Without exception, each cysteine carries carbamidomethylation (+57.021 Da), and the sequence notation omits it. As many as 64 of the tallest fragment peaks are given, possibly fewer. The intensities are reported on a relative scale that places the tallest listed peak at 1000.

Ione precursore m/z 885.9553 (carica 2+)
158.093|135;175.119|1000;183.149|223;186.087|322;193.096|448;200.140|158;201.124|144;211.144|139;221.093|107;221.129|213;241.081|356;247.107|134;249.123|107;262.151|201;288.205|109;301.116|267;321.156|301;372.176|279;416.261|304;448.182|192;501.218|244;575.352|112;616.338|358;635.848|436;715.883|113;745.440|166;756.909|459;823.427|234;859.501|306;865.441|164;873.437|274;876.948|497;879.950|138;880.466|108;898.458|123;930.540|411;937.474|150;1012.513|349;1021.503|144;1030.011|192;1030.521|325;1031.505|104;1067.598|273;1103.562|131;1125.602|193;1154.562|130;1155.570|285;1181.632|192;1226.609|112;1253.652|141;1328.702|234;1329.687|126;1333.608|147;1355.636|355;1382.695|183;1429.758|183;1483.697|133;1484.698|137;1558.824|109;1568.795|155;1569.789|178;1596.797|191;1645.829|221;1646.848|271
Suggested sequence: (ac)-SELEQLRQEAEQLR [99%]
PTMs: acetylation on the N-terminus; Molecular formula: C73H123N23O28; Theoretical neutral mass: 1769.8908 Da; Intensity explained: 49%; Backbone bonds with an ion: 9 of 13; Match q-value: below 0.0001; Measured neutral mass: 1769.896 Da; Residues the ladder does not order: S1-E2, Q5-R7, Q8-E9
Identified fragments: 158.093 (y1-NH3), 175.119 (y1), 241.081 (b2-H2O), 288.205 (y2), 372.176 (b3), 416.261 (y3), 501.218 (b4), 616.338 (y5), 635.848 (y10++), 756.909 (y12++), 873.437 (y7), 876.948 (precursor-H2O++), 880.466 (b7-H2O), 898.458 (b7), 1012.513 (y8-NH3), 1125.602 (y9-NH3), 1155.570 (b9), 1226.609 (b10), 1253.652 (y10-NH3), 1355.636 (b11), 1382.695 (y11-NH3), 1483.697 (b12), 1484.698 (b12 isotope), 1568.795 (a13), 1569.789 (a13 isotope), 1596.797 (b13)

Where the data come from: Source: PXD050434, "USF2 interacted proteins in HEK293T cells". This sample is of Homo sapiens origin. Sample details: strain: HEK293T; material: cells; genotype: overexpression of GFP-USF2; treatment: GFP-Trap pull-down (bait GFP-USF2); extract: GFP-Trap eluate. Proteolysis was carried out with trypsin. Acquisition details: instrument Orbitrap Exploris 240, fragmentation HCD.